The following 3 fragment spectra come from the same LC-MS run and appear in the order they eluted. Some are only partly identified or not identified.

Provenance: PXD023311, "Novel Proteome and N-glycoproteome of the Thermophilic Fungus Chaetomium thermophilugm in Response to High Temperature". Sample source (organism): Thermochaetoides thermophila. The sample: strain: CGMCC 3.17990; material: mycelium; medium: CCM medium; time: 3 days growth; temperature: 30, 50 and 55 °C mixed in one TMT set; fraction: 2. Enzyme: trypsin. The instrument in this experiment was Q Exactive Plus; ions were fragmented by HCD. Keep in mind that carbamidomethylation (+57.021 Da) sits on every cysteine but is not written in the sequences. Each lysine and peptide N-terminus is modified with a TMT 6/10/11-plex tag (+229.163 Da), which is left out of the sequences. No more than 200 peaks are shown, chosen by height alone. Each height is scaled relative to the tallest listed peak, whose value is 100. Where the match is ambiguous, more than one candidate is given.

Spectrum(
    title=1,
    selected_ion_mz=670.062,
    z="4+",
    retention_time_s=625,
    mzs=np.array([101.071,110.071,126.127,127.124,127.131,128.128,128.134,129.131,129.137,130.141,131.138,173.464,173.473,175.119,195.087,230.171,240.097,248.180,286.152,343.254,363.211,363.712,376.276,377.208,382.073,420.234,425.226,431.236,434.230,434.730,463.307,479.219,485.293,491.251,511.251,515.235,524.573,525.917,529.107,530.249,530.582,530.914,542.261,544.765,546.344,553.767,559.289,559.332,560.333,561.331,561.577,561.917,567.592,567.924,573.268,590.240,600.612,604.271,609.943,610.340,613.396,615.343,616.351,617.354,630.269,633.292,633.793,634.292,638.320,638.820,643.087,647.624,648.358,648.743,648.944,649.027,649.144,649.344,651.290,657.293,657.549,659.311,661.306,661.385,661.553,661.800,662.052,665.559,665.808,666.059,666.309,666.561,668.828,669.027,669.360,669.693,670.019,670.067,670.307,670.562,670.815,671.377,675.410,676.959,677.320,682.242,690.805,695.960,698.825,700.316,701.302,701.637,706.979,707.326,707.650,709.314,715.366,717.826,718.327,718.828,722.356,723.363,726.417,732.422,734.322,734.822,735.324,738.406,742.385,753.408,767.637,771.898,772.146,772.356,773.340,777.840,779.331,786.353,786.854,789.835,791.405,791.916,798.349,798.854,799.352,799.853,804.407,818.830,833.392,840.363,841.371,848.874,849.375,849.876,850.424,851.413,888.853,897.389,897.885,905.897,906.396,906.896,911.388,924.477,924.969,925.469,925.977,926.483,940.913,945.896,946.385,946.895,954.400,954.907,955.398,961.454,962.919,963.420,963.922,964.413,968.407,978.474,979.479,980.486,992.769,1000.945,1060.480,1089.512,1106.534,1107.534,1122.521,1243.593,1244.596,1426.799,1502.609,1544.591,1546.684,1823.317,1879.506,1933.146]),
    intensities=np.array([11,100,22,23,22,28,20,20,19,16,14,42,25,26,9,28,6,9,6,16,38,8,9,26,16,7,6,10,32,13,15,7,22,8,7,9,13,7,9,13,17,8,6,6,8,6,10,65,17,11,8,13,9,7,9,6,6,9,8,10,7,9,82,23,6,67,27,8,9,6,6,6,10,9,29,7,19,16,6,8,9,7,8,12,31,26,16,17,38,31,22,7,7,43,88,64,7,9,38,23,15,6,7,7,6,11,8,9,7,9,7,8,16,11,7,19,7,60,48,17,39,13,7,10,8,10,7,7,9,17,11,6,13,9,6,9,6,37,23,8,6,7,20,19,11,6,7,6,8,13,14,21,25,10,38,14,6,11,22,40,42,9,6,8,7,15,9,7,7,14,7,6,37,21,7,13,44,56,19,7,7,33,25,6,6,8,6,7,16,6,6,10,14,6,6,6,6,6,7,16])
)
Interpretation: ITDGHNNTQSDHQQQYQQQR with a sodium ion in place of a proton (+21.982 Da) (unlocalised)
Confidence in the match: 0.90
Assigned peaks: [(175.119, "y1"), (431.236, "y3"), (559.289, "y4"), (722.356, "y5"), (850.424, "y6"), (978.474, "y7"), (1106.534, "y8"), (553.767, "y8++"), (1243.593, "y9"), (690.805, "y10++"), (734.322, "y11++"), (798.349, "y12++"), (848.874, "y13++"), (905.897, "y14++"), (604.271, "y14+++"), (962.919, "y15++"), (343.254, "b1"), (559.332, "b3"), (616.351, "b4"), (753.408, "b5"), (377.208, "b5++"), (434.230, "b6++"), (491.251, "b7++"), (717.826, "b11++"), (786.353, "b12++"), (524.573, "b12+++"), (609.943, "b14+++"), (706.979, "b16+++"), (286.152, "y2-NH3"), (833.392, "y6-NH3"), (961.454, "y7-NH3"), (1089.512, "y8-NH3"), (789.835, "y12-NH3++"), (840.363, "y13-NH3++"), (897.389, "y14-NH3++"), (954.400, "y15-NH3++"), (425.226, "b6-H2O++"), (709.314, "b11-NH3++"), (777.840, "b12-NH3++"), (841.371, "b13-H2O++"), (665.559, "precursor-H2O++++"), (665.808, "precursor-NH3++++"), (670.067, "precursor++++"), (195.087, "internal-GH"), (101.071, "immonium Q"), (110.071, "immonium H"), (230.171, "whole tag"), (126.127, "reporter"), (127.124, "reporter"), (127.131, "reporter"), (128.128, "reporter"), (128.134, "reporter"), (129.131, "reporter"), (129.137, "reporter"), (130.141, "reporter"), (131.138, "reporter"), (434.730, "b6++ 13C"), (560.333, "b3 13C"), (617.354, "b4 13C"), (666.059, "precursor-NH3++++ 13C"), (666.309, "precursor-NH3++++ 13C2"), (666.561, "precursor-NH3++++ 13C3"), (718.327, "b11++ 13C"), (718.828, "b11++ 13C2"), (723.363, "y5 13C"), (734.822, "y11++ 13C"), (735.324, "y11++ 13C2"), (786.854, "b12++ 13C"), (798.854, "y12++ 13C"), (799.352, "y12++ 13C2"), (799.853, "y12++ 13C3"), (849.375, "y13++ 13C"), (849.876, "y13++ 13C2"), (897.885, "y14-NH3++ 13C"), (906.396, "y14++ 13C"), (906.896, "y14++ 13C2"), (954.907, "y15-NH3++ 13C"), (963.420, "y15++ 13C"), (963.922, "y15++ 13C2"), (979.479, "y7 13C"), (980.486, "y7 13C2"), (1107.534, "y8 13C"), (1244.596, "y9 13C")]

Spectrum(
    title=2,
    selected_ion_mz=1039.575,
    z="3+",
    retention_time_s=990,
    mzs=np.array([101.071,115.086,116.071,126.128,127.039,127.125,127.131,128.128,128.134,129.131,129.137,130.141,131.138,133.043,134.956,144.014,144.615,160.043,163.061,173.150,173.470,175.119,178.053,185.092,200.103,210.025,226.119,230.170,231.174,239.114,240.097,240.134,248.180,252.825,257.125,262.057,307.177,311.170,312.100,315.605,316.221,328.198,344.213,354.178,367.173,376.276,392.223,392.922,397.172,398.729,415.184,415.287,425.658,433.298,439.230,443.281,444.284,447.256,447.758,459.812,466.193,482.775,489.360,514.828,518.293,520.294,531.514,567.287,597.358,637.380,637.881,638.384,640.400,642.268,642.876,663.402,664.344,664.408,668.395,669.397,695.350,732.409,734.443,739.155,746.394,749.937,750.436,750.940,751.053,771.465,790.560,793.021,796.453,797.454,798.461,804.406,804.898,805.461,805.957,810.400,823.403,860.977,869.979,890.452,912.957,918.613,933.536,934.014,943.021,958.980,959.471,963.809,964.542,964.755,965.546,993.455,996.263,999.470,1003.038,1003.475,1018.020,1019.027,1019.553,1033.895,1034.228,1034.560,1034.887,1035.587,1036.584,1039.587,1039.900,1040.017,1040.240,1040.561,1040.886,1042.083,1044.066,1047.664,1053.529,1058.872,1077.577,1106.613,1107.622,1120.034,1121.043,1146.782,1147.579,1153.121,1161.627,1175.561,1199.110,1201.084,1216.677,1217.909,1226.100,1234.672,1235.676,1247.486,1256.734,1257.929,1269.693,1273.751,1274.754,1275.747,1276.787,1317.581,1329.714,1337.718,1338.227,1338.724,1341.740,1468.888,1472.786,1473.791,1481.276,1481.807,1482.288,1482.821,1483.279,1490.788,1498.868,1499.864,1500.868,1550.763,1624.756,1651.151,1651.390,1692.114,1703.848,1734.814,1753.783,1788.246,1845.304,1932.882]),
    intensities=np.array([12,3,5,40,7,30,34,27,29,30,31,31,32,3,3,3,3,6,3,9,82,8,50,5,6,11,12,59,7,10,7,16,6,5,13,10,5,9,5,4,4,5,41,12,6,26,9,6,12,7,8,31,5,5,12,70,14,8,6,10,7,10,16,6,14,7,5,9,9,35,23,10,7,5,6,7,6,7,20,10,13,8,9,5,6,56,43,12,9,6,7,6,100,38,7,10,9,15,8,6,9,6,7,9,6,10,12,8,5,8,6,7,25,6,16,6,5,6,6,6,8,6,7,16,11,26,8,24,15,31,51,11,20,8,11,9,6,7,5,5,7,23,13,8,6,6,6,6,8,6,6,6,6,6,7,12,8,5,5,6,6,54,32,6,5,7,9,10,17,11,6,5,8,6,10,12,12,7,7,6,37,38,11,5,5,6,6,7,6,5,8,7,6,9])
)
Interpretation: no confident match

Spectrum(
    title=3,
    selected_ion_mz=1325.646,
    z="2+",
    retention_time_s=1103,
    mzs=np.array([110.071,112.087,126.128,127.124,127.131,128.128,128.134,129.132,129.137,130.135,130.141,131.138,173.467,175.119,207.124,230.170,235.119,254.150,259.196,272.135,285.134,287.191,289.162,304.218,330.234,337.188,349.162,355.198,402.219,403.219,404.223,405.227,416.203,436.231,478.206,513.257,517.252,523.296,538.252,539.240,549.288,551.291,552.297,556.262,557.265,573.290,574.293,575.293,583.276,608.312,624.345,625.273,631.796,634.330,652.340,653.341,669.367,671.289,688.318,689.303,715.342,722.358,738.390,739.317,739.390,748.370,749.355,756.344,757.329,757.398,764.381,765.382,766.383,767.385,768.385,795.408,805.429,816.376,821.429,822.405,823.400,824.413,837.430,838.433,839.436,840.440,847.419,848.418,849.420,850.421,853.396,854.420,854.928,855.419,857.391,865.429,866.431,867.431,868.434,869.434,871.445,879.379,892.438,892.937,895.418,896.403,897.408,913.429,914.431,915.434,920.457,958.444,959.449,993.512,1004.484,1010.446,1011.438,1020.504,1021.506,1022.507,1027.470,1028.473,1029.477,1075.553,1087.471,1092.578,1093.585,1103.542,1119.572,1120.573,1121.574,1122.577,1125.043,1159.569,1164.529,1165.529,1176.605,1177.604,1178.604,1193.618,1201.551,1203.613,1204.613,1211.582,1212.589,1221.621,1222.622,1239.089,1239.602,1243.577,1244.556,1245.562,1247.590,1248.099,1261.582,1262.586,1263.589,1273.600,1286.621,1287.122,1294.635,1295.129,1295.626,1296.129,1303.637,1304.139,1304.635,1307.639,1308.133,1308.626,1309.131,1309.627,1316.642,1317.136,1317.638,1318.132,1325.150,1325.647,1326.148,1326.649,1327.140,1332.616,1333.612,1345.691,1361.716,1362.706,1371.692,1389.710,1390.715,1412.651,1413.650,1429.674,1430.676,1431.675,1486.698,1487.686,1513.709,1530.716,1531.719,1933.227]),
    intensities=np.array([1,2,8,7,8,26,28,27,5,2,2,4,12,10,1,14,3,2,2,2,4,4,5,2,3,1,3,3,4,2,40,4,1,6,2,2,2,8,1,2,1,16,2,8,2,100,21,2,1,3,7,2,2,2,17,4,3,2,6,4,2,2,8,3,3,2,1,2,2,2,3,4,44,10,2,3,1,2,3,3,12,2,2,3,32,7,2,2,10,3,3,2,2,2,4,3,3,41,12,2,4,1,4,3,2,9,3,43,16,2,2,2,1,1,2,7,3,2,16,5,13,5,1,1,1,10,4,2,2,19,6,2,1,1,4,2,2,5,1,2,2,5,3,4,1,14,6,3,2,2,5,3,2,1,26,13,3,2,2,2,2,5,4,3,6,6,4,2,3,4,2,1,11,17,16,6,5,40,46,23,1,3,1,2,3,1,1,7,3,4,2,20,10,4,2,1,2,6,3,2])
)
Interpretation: GN[Deamidated]FTNTPGVTPAPHNPQDHFNR via the M+2 peak
Confidence in the match: 0.85
Assigned peaks: [(175.119, "y1"), (289.162, "y2"), (436.231, "y3"), (573.290, "y4"), (688.318, "y5"), (816.376, "y6"), (913.429, "y7"), (1027.470, "y8"), (1164.529, "y9"), (1261.582, "y10"), (1332.616, "y11"), (1429.674, "y12"), (715.342, "y12++"), (1530.716, "y13"), (892.438, "y16++"), (287.191, "b1"), (402.219, "b2"), (549.288, "b3"), (764.381, "b5"), (865.429, "b6"), (272.135, "y2-NH3"), (556.262, "y4-NH3"), (671.289, "y5-NH3"), (895.418, "y7-H2O"), (896.403, "y7-NH3"), (1010.446, "y8-NH3"), (1243.577, "y10-H2O"), (1244.556, "y10-NH3"), (1412.651, "y12-NH3"), (847.419, "b6-H2O"), (259.196, "a1"), (837.430, "a6"), (207.124, "internal-PH-CO"), (235.119, "internal-PH"), (254.150, "internal-PGV"), (285.134, "internal-HF"), (349.162, "internal-PHN"), (355.198, "internal-TPGV"), (478.206, "internal-PQDH"), (517.252, "internal-PAPHN"), (625.273, "internal-PQDHF"), (689.303, "internal-PHNPQD"), (739.317, "internal-PQDHFN"), (110.071, "immonium H"), (112.087, "immonium R-NH3"), (230.170, "whole tag"), (126.128, "reporter"), (127.124, "reporter"), (127.131, "reporter"), (128.128, "reporter"), (128.134, "reporter"), (129.132, "reporter"), (129.137, "reporter"), (130.135, "reporter"), (130.141, "reporter"), (131.138, "reporter"), (557.265, "y4-NH3 13C"), (574.293, "y4 13C"), (575.293, "y4 13C2"), (765.382, "b5 13C"), (766.383, "b5 13C2"), (767.385, "b5 13C3"), (838.433, "a6 13C"), (839.436, "a6 13C2"), (840.440, "a6 13C3"), (848.418, "b6-H2O 13C"), (849.420, "b6-H2O 13C2"), (850.421, "b6-H2O 13C3"), (866.431, "b6 13C"), (867.431, "b6 13C2"), (868.434, "b6 13C3"), (892.937, "y16++ 13C"), (897.408, "y7-NH3 13C"), (914.431, "y7 13C"), (915.434, "y7 13C2"), (1028.473, "y8 13C"), (1029.477, "y8 13C2"), (1165.529, "y9 13C"), (1245.562, "y10-NH3 13C"), (1262.586, "y10 13C"), (1263.589, "y10 13C2"), (1333.612, "y11 13C"), (1413.650, "y12-NH3 13C"), (1430.676, "y12 13C"), (1431.675, "y12 13C2"), (1531.719, "y13 13C")]